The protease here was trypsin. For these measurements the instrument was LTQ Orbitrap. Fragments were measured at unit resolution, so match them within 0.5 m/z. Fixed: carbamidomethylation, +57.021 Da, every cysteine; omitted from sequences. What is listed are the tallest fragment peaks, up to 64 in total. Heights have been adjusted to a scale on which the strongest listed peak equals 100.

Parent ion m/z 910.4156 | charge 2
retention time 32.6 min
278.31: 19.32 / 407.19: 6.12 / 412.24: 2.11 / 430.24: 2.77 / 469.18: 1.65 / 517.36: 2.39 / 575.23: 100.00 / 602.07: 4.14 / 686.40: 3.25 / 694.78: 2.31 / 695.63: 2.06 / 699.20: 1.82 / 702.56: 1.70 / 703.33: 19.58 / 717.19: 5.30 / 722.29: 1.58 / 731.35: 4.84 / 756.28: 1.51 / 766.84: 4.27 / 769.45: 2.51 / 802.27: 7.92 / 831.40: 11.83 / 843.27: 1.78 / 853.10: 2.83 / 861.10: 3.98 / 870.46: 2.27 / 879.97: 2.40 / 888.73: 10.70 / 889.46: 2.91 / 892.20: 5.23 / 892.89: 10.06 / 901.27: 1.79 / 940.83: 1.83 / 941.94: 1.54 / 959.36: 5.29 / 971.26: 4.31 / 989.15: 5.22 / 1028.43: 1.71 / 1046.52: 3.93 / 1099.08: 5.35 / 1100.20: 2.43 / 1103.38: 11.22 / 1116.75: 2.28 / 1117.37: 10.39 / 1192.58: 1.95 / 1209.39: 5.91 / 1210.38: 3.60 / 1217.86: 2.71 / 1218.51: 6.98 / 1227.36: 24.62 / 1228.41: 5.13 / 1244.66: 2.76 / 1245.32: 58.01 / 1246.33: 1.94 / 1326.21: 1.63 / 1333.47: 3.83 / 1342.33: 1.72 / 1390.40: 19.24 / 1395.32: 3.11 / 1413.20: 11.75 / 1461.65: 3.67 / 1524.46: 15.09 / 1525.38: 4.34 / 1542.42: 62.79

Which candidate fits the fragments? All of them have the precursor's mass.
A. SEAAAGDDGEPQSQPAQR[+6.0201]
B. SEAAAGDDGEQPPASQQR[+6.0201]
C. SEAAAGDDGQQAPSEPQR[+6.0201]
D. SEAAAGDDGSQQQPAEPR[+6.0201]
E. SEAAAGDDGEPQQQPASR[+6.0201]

D fits best.

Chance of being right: 0.99
Peak assignments:
* 407.19 = y3
* 575.23 = y5
* 703.33 = y6
* 831.40 = y7
* 959.36 = y8
* 1046.52 = y9
* 1103.38 = y10
* 1218.51 = y11
* 1333.47 = y12
* 1390.40 = y13
* 1461.65 = y14
* 731.35 = y14++
* 766.84 = y15++
* 802.27 = y16++
* 430.24 = b5
* 602.07 = b7
* 717.19 = b8
* 861.10 = b10
* 989.15 = b11
* 1117.37 = b12
* 1245.32 = b13
* 1542.42 = b16
* 1028.43 = y9-H2O
* 412.24 = b5-H2O
* 469.18 = b6-H2O
* 699.20 = b8-H2O
* 756.28 = b9-H2O
* 843.27 = b10-H2O
* 971.26 = b11-H2O
* 1227.36 = b13-H2O
* 1524.46 = b16-H2O
* 1246.33 = b13 13C
* 1525.38 = b16-H2O 13C